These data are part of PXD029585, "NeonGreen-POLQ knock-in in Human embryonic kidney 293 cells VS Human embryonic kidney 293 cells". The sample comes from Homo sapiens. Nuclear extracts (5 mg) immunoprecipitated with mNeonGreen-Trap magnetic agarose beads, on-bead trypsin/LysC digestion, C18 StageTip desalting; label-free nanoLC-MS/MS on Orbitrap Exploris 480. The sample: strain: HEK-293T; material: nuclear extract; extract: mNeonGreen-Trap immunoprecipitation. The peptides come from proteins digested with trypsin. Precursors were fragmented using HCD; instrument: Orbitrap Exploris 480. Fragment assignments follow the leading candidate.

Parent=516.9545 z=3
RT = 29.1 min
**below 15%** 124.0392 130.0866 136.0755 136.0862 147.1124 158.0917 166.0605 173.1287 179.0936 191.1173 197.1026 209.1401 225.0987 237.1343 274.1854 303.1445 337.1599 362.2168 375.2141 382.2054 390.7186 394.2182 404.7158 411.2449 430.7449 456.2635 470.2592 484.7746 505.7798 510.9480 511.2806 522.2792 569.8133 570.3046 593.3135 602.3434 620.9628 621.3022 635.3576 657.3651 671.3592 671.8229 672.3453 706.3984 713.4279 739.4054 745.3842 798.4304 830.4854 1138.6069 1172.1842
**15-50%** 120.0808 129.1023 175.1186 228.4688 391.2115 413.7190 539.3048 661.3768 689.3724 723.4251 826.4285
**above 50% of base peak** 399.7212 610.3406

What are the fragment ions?
y1 = 175.12, y2 = 274.19, y3 = 411.24, y4 = 539.30, y5 = 610.34, y6 = 723.43, y6++ = 362.22, y7++ = 430.74, y12++ = 739.41, b3 = 375.21, b5 = 602.34, b6 = 689.37, b7 = 826.43, b7++ = 413.72, b8++ = 470.26, b9++ = 505.78, b10 = 1138.61, b10++ = 569.81, y1-NH3 = 158.09, y3-NH3 = 394.22, y4-NH3 = 522.28, y5-NH3 = 593.31, y6-NH3 = 706.40, y11-NH3++ = 657.37, b6-H2O = 671.36, b6-NH3 = 672.35, b7-H2O++ = 404.72, a2 = 191.12, a6 = 661.38, a7 = 798.43, parent-H2O+++ = 510.95, parent-NH3+++ = 511.28, int SH-CO = 197.10, int HV-CO = 209.14, int SH = 225.10, int HV = 237.13, int AQH = 337.16, imm F = 120.08

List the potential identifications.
{"AFRLNSHLAQHVR": 0.99}

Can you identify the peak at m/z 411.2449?
The ion at m/z 411.2449 is y3, corresponding to the last 3 residues (HVR), charge 1+.

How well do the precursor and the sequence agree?
m/z (calc) = 516.9551; error = -1.1 ppm.

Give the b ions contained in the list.
b3, b5, b6, b7, b8, b9 and b10.

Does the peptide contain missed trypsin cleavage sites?
1 found, after R3.